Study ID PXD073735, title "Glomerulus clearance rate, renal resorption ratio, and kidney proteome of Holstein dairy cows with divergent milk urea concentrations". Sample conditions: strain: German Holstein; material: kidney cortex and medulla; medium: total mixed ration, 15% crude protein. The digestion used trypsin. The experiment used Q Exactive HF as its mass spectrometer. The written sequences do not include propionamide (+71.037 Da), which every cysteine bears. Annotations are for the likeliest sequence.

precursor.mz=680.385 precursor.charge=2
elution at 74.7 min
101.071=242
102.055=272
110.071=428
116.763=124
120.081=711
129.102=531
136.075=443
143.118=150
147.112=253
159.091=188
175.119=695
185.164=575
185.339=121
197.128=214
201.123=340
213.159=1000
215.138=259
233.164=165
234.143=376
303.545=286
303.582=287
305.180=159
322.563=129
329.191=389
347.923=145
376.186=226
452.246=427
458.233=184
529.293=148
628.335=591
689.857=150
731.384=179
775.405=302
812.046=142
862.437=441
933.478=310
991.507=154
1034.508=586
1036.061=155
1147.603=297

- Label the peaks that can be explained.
  immonium E 102.055
immonium F 120.081
y1 175.119
a2 185.164
IT-H2O internal 197.128
b2 213.159
IT internal 215.138
y3 329.191
y4 458.233
y6 628.335
y7 775.405
y8 862.437
y9 933.478
y10 1034.508
y11 1147.603

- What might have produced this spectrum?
  LVITASFGIEPGR (firm)

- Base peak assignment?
  The peak at m/z 213.159 is b2: the first 2 residues (LV), charge 1+.

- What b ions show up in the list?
  b2.

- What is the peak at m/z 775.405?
  The identity of the m/z 775.405 peak is y7: the last 7 residues (FGIEPGR), charge 1+.

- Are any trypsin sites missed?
  No.